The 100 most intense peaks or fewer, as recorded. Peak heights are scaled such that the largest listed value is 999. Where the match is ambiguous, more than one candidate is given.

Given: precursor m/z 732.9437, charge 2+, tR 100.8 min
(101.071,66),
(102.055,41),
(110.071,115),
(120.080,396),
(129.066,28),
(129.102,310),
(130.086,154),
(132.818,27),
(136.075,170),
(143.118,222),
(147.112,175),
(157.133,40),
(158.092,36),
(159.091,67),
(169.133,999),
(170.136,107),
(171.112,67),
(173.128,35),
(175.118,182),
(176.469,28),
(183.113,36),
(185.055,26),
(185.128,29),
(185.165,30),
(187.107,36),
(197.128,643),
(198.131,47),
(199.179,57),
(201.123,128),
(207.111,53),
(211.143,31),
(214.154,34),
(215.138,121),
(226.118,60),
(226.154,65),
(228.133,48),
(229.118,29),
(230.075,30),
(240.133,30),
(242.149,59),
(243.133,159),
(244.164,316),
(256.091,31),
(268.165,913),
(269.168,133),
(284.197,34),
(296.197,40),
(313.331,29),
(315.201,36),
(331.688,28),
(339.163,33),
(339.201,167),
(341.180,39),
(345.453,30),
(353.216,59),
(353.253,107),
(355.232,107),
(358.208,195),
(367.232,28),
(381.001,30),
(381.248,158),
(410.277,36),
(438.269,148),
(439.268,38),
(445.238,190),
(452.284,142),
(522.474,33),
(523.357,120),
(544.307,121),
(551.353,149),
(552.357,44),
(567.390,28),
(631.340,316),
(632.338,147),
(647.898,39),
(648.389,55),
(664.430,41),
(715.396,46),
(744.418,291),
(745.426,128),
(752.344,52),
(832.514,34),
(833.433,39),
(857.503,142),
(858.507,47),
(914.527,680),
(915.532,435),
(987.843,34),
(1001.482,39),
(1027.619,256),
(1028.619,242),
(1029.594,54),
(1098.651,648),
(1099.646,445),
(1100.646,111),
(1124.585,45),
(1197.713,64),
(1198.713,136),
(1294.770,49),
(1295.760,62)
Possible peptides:
* AVPVALGLISVSNPK (confidence 0.99)
Mods: none
Formula: C67H117N17O19
Calculated monoisotopic mass: 1463.8712 Da
Intensity explained: 75%
Backbone bonds with an ion: 13 of 14
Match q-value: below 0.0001
From protein: 26S proteasome non-ATPase regulatory subunit 2 (MEDL_37370, A0A8S3T0I4)
Protein's organism: Mytilus edulis
Peak labels: 147.112 y1, 244.164 y2, 358.208 y3, 445.238 y4, 544.307 y5, 631.340 y6, 744.418 y7, 857.503 y8, 914.527 y9, 1027.619 y10, 1098.651 y11, 1197.713 y12, 1294.770 y13, 171.112 b2, 268.165 b3, 367.232 b4, 438.269 b5, 551.353 b6, 129.102 y1-H2O, 130.086 y1-NH3, 226.154 y2-H2O, 341.180 y3-NH3, 143.118 a2, 410.277 a5, 523.357 a6, 157.133 AL-CO internal, 169.133 VP-CO internal, 173.128 IS-CO internal, 183.113 IS-H2O internal, 185.128 AL internal, 187.107 SV internal, 197.128 VP internal, 201.123 IS internal, 242.149 ALG internal, 284.197 VAL internal, 296.197 VPV internal, 355.232 ALGL internal, 381.248 PVAL internal, 170.136 VP-CO internal isotope, 198.131 VP internal isotope, 269.168 b3 isotope, 439.268 b5 isotope, 552.357 b6 isotope, 632.338 y6 isotope, 745.426 y7 isotope, 858.507 y8 isotope, 915.532 y9 isotope, 1028.619 y10 isotope, 1099.646 y11 isotope, 1100.646 y11 2nd isotope

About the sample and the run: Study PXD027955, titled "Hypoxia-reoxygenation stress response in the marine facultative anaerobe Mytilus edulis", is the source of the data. Sample origin: Mytilus edulis. Recorded for this sample: material: digestive gland mitochondria; extract: phosphoprotein enrichment; treatment: normoxic control. The enzyme used for digestion was trypsin. Instrument for these spectra: Q Exactive.